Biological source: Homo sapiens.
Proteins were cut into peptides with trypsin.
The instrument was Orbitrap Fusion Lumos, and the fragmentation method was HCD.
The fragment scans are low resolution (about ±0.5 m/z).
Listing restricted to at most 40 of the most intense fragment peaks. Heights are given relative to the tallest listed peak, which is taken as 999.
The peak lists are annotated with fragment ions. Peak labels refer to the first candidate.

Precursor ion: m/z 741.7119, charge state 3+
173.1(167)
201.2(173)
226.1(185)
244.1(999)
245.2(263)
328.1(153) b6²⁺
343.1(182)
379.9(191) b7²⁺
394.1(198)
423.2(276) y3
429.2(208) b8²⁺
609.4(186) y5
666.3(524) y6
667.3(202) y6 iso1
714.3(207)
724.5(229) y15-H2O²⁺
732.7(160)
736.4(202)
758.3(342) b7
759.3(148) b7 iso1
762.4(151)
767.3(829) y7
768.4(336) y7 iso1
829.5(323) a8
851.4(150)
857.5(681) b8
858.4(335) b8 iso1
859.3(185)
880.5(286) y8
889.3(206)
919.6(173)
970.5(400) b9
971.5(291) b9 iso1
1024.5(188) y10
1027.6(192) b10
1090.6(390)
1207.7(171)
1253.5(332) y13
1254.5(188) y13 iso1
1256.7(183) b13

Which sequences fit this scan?
RGITNLCVIGGDGSLTGADTFR - 0.99

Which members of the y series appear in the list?
y3, y5, y6, y7, y8, y10 and y13.

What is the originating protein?
ATP-dependent 6-phosphofructokinase, muscle type (PFKM, P08237), residues 108 to 129.